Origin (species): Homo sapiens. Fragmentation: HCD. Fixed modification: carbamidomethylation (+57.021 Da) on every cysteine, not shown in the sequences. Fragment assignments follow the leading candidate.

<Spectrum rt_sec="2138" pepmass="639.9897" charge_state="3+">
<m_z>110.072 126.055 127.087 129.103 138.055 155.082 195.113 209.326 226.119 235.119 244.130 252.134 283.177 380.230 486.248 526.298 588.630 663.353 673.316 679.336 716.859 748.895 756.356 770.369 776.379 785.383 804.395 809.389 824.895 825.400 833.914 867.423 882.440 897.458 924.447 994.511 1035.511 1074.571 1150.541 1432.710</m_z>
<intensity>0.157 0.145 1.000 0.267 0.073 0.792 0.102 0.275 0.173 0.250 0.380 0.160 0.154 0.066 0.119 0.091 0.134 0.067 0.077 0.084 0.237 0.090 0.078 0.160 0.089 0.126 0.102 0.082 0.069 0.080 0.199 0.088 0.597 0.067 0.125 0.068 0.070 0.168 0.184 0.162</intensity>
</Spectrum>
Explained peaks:
m/z 673.316: y6
m/z 770.369: y7 +P
m/z 867.423: y8 +P
m/z 924.447: y9 +G
m/z 1150.541: y11 +PE
m/z 1432.710: y14 +PGK
m/z 716.859: y14++
m/z 785.383: y15++ +H
m/z 833.914: y16++ +P
m/z 882.440: y17++ +P
m/z 588.630: y17+++
m/z 155.082: b2 +GP
m/z 252.134: b3 +P
m/z 486.248: b5 +PH
m/z 994.511: b10
m/z 129.103: y1-H2O
m/z 244.130: y2-NH3
m/z 776.379: y15-H2O++
m/z 825.400: y16-NH3++
m/z 127.087: a2
m/z 195.113: internal PP
m/z 235.119: internal PH
m/z 283.177: internal PGK
m/z 380.230: internal PGKP
m/z 110.072: H immonium
Peptide call: GPPPHPGKPEGPPPQ[Deamidated]EGNK (60%) or GPPPHPGKPEGPPPQEGN[Deamidated]K (40%)
The site of the modification is ambiguous.
Protein match: Basic salivary proline-rich protein 4 (PRB4, P10163)